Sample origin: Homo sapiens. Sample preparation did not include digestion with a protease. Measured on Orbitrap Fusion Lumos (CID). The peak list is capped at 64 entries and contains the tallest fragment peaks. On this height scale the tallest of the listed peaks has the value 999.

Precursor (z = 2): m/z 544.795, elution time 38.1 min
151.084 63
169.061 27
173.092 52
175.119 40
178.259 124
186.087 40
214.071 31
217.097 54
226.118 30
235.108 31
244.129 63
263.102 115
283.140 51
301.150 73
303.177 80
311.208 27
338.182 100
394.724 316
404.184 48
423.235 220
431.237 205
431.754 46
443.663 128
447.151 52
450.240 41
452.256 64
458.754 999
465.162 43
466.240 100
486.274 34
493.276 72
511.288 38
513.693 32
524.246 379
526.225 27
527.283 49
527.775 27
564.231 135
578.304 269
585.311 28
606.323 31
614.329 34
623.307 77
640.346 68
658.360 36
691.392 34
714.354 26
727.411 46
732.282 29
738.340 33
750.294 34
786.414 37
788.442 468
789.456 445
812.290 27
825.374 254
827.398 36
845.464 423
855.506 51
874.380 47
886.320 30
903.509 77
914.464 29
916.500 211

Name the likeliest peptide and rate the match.
1) TAAGPLFQQR (secure)

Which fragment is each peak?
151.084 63 unknown
169.061 27 unknown
173.092 52 b2
175.119 40 y1
178.259 124 unknown
186.087 40 unknown
214.071 31 unknown
217.097 54 unknown
226.118 30 b3-18
235.108 31 unknown
244.129 63 b3
263.102 115 unknown
283.140 51 b4-18
301.150 73 b4
303.177 80 y2
311.208 27 unknown
338.182 100 unknown
394.724 316 y6^2
404.184 48 unknown
423.235 220 y7^2
431.237 205 y3
431.754 46 unknown
443.663 128 unknown
447.151 52 unknown
450.240 41 y8-17^2
452.256 64 unknown
458.754 999 y8^2
465.162 43 unknown
466.240 100 unknown
486.274 34 int PLFQ
493.276 72 b6-18
511.288 38 b6
513.693 32 unknown
524.246 379 unknown
526.225 27 unknown
527.283 49 unknown
527.775 27 unknown
564.231 135 unknown
578.304 269 y4
585.311 28 unknown
606.323 31 unknown
614.329 34 int PLFQQ
623.307 77 unknown
640.346 68 b7-18
658.360 36 b7
691.392 34 y5
714.354 26 unknown
727.411 46 unknown
732.282 29 unknown
738.340 33 unknown
750.294 34 unknown
786.414 37 b8
788.442 468 y6
789.456 445 unknown
812.290 27 unknown
825.374 254 unknown
827.398 36 unknown
845.464 423 y7
855.506 51 unknown
874.380 47 unknown
886.320 30 unknown
903.509 77 unknown
914.464 29 unknown
916.500 211 y8

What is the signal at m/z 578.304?
m/z 578.304 = y4; the last 4 residues (FQQR), charge 1+.